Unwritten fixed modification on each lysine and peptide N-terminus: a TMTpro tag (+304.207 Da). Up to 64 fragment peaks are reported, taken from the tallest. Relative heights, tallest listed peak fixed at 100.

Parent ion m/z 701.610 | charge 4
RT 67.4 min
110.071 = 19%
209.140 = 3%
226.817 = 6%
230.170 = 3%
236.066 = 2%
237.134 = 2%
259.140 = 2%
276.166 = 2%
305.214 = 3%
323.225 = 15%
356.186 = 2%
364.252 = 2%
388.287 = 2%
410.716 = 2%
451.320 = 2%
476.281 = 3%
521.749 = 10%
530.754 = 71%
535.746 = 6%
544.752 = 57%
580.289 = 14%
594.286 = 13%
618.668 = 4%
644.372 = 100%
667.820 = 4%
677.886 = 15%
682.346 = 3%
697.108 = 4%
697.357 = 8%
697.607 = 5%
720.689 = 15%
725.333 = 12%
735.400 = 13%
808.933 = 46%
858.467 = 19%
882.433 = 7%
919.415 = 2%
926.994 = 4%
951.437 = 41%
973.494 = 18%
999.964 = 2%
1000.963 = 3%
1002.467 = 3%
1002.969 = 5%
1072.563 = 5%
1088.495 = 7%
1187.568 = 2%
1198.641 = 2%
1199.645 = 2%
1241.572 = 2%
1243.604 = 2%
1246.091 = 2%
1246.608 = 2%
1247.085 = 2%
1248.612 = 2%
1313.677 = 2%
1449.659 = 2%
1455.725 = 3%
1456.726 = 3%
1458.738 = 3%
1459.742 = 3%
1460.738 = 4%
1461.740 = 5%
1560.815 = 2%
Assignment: Q[-17.0265]EFSGDHVFDYKDPASLTR
Confidence in the match: 70%
Next best: something unlisted (confidence 30%)
Observed mass: 2802.411 Da
Ions assigned: 276.166 = y2; 476.281 = y4; 644.372 = y6; 677.886 = y9(2+); 735.400 = y10(2+); 808.933 = y11(2+); 858.467 = y12(2+); 926.994 = y13(2+); 951.437 = b6; 1088.495 = b7; 544.752 = b7(2+); 1187.568 = b8; 594.286 = b8(2+); 667.820 = b9(2+); 1449.659 = b10; 725.333 = b10(2+); 682.346 = b12(3+); 720.689 = b13(3+); 259.140 = y2-NH3; 535.746 = b7-H2O(2+); 697.108 = precursor-H2O(4+); 697.357 = precursor-NH3(4+); 209.140 = int HV-CO; 237.134 = int HV; 110.071 = Imm-H; 305.214 = cleaved tag; 697.607 = precursor-NH3(4+) 13C

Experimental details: The proteins underwent trypsin digestion. Measurements were performed with Orbitrap Fusion Lumos as the instrument.